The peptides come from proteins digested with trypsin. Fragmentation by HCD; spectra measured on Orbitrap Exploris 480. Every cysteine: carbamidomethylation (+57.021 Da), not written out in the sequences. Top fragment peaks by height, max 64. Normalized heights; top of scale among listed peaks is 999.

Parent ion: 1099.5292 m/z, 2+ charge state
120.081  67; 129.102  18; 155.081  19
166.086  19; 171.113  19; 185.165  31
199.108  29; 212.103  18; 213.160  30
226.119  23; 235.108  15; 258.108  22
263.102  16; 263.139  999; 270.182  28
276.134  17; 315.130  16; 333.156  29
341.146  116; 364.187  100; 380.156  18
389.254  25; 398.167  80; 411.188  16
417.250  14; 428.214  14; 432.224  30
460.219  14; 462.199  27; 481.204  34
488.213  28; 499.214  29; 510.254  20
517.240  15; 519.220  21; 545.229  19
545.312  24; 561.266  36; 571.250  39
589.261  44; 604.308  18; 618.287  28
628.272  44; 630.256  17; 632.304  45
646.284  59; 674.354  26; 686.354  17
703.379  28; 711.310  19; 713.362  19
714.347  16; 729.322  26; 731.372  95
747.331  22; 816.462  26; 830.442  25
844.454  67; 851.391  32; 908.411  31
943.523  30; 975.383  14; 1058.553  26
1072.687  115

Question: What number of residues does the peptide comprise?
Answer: A total of 21 residues.

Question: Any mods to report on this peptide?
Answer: Negative.

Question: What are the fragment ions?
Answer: 263.139 = y2; 341.146 = int. PGAD; 364.187 = y3; 731.372 = b7; 120.081 = F immonium; 844.454 = b8; 589.261 = int. PGADFT; 851.391 = y8; 185.165 = a2; 908.411 = y9; 943.523 = b9; 213.160 = b2; 432.224 = int. VGFQ; 333.156 = int. GFQ; 199.108 = int. TP; 703.379 = a7; 270.182 = b3; 488.213 = int. PGADF; 462.199 = int. GFQE; 1058.553 = b10; 816.462 = a8; 674.354 = b6; 389.254 = a4; 545.312 = b5; 226.119 = int. PGA; 258.108 = int. QE; 155.081 = int. GP; 713.362 = b7-H2O; 171.113 = int. GI; 166.086 = y1; 212.103 = int. GPG; 276.134 = int. FQ; 714.347 = b7-NH3; 263.102 = int. DF; 315.130 = int. QEG; 235.108 = int. DF-CO; 417.250 = b4; 428.214 = int. QEGI

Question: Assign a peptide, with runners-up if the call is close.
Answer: IVGFQEGIVDMTGPGADFTPF, 99%

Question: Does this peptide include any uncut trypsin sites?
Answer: No site was missed.